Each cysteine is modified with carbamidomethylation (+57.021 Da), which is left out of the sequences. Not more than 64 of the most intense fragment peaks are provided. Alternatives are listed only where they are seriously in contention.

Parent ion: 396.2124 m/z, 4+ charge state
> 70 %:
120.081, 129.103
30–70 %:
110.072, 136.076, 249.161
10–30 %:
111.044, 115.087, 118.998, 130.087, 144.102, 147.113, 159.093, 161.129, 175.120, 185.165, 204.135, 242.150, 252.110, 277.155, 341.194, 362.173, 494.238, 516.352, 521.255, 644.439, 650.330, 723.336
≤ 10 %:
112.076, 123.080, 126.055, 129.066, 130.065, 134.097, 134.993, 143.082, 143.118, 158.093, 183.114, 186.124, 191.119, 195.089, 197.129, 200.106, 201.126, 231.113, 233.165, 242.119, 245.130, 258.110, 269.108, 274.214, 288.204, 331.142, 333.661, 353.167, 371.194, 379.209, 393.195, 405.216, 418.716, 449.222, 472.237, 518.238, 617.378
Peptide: IYLQEVIGGHMHGK, 99%
Mods: none
Elemental formula: C71H112N20O19S
Theoretical neutral mass: 1580.8133 Da
Error: +4.5 ppm
Matched intensity: 46%
Bonds covered: 8 of 13
Order not fixed by the main ion series: I1-Y2, L3-V6, G9-H10
Peaks accounted for: imm H 110.072, y1-18 129.103, y1-17 130.087, imm Y 136.076, y1 147.113, y2-18 186.124, y2 204.135, a2 249.161, internal GGH 252.110, b2 277.155, y6^2 333.661, y3 341.194, y7^2 362.173, internal LQE 371.194, internal YLQ 405.216, y8^2 418.716, y4 472.237, y7 723.336

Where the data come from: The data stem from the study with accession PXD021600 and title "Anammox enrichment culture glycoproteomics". The study's record names Candidatus Kuenenia stuttgartensis and Candidatus Brocadia sapporoensis. The protease here was trypsin. The peptide ions were fragmented by HCD; the mass spectrometer was Q Exactive.